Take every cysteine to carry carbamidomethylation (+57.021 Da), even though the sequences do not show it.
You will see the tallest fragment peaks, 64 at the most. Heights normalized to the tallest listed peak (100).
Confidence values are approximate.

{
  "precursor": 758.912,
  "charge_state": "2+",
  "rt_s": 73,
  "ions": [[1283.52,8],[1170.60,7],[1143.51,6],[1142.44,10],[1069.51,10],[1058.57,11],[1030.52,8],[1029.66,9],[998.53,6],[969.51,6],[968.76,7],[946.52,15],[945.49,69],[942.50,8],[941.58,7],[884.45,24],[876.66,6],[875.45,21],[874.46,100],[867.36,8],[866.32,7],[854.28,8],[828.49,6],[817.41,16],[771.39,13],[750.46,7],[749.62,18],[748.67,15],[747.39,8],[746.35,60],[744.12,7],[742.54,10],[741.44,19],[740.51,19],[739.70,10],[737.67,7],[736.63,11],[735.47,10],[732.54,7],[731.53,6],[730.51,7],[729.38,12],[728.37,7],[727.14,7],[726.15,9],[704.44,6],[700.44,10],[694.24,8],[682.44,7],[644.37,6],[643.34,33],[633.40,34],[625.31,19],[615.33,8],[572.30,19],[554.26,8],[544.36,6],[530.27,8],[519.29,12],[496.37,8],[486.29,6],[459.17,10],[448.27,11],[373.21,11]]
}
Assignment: LTDELAGAINATLSK 99%
Modifications: none
Formula: C65H113N17O24
Monoisotopic mass: 1515.8144 Da
Cleavages seen: 9 of 14
Neutral mass: 1515.809 Da
Matched peaks:
| m/z | ion |
|---|---|
| 448.27 | y4 |
| 459.17 | b4 |
| 519.29 | y5 |
| 530.27 | y11++ |
| 544.36 | a5 |
| 554.26 | b5-H2O |
| 572.30 | b5 |
| 625.31 | b6-H2O |
| 633.40 | y6 |
| 643.34 | b6 |
| 644.37 | b6 isotope |
| 682.44 | b7-H2O |
| 700.44 | b7 |
| 728.37 | y7-H2O |
| 729.38 | y7-NH3 |
| 730.51 | y7-NH3 isotope |
| 746.35 | y7 |
| 747.39 | y7 isotope |
| 771.39 | b8 |
| 817.41 | y8 |
| 874.46 | y9 |
| 875.45 | y9 isotope |
| 884.45 | b9 |
| 945.49 | y10 |
| 946.52 | y10 isotope |
| 998.53 | b10 |
| 1058.57 | y11 |
| 1069.51 | b11 |
| 1283.52 | b13 |

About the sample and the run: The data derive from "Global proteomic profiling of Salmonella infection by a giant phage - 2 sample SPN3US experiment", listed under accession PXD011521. For digestion, trypsin was used. Mass spectrometer: LTQ Orbitrap Velos. Low-resolution MS/MS; allow 0.5 m/z on fragment masses.